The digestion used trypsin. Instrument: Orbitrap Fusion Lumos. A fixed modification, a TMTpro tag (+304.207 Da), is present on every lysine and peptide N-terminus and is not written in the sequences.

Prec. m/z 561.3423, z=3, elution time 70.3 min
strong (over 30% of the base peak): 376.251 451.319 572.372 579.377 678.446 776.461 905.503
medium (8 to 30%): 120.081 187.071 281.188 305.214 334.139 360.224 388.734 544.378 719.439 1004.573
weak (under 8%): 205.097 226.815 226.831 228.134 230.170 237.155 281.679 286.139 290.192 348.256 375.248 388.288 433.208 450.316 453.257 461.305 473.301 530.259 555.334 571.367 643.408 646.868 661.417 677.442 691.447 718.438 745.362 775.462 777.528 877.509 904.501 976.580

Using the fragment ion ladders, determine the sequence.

The precursor at m/z 561.3423, charge 3+, has a neutral mass of 1681.005 Da.

y series read C-terminus first; origin at water plus a proton (19.018):
y1 451.319: +432.301 = K(+304.21)
y2 579.377: +128.058 = Q
y3 678.446: +99.069 = V
From the end of the y ladder to the whole peptide (MH+): 1003.57 = a gap, left open

b ladder (N-terminus first), start = proton (1.007):
b1 376.251: +375.244 = A with the terminal +304.21
b2 473.301: +97.050 = P
b3 572.372: +99.071 = V
b4 719.439: +147.067 = F
b5 776.461: +57.022 = G
b6 905.503: +129.042 = E
b7 1004.573: +99.070 = V
Subtract the last b ion from the whole peptide (MH+, less water): 659.43 = a gap, left open

APVFGEVVQK, calculated mass 1681.006 Da, is the peptide that was matched.

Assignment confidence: 0.99
Ions assigned:
  572.372 b3+
  905.503 b6+
  451.319 y1+
  579.377 y2+
  376.251 b1+
  678.446 y3+
  776.461 b5+
  719.439 b4+
  120.081 immonium F
  334.139 int FGE
  187.071 int GE
  544.378 a3+
  1004.573 b7+
  305.214 tag ion
  205.097 int FG
  281.679 y2-NH3++
  877.509 a6+
  691.447 a4+
  290.192 y2++
  530.259 int PVFGE
  348.256 a1+
  473.301 b2+
  286.139 int GEV
  976.580 a7+
  555.334 p-H2O+++
  228.134 int VQ
  661.417 y3-NH3+
  433.208 int VFGE